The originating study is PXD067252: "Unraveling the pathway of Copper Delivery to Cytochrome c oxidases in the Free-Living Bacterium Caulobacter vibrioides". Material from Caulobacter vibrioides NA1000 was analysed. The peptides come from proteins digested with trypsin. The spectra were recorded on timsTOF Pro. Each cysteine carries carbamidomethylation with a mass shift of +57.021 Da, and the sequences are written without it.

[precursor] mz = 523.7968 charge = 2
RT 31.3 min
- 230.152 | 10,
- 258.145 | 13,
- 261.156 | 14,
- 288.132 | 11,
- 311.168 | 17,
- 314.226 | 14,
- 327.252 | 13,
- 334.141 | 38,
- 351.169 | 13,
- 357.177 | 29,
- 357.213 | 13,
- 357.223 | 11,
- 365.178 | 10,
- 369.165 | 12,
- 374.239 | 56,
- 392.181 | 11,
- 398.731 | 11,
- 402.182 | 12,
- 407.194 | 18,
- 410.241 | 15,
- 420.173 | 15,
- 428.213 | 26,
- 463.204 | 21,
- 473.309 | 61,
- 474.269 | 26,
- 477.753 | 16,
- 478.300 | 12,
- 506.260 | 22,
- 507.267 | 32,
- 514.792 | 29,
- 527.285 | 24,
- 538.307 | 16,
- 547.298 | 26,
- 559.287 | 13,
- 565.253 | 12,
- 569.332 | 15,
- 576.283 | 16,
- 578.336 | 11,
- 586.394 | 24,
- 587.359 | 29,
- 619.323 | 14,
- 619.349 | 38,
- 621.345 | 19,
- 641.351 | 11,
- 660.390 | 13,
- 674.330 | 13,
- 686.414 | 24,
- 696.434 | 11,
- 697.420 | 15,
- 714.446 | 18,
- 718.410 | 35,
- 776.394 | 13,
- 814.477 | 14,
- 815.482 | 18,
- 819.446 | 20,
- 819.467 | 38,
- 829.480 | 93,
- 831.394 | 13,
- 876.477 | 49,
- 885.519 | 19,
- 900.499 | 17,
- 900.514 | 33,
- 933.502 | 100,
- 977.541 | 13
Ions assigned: y3 +MEK (407.194), y4 +V (506.260), y5 +I (619.349), y6 +V (718.410), y7 +T (819.467), y7++ (410.241), y8 +G (876.477), y9 +G (933.502), b9 (900.499), y2-H2O (258.145), b4-H2O (311.168), prec-H2O++ (514.792)
Rank 1: LGGTVIVMEK
Assignment confidence: almost certain, 99%
Modifications: none; Chemical formula: C46H83N11O14S; Calculated monoisotopic mass: 1045.5842 Da; Mass error: -4.9 ppm; Explained intensity: 27%; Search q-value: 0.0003; Protein: Long-chain-fatty-acid--CoA ligase (CCNA_00993, A0A0H3C678); Protein positions: 221-230; Neutral mass: 1045.579 Da; Residues the ladder does not order: M8-E9